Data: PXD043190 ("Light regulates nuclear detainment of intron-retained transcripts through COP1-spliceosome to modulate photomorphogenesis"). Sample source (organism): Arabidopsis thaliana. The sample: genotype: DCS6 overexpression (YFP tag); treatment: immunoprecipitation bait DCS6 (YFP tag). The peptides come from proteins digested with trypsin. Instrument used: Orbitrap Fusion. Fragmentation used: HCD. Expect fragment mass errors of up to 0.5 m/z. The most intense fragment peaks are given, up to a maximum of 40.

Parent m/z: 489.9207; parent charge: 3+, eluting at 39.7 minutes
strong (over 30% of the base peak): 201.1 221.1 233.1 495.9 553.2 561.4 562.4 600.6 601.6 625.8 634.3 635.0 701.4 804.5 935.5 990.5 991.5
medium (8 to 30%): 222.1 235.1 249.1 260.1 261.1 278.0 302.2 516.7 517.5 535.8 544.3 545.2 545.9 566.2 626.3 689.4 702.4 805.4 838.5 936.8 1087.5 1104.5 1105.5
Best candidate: TVYNGEDKPGFLK
Certainty: confident, 99%
Competing matches: none
Mods: none; Elemental formula: C67H102N16O21; Precursor mass error: -0.2 ppm; Share of listed intensity explained: 42%; Backbone bonds with an ion: 7 of 12; Precursor neutral mass: 1466.740 Da; Cleavage: one end was not made by the enzyme
Assignments:
260.1  y2
561.4  y5
689.4  y6
804.5  y7
990.5  y9
495.9  y9^2
1104.5  y10
553.2  y10^2
634.3  y11^2
201.1  b2
562.4  y5 iso1
805.4  y7 iso1
1105.5  y10 iso1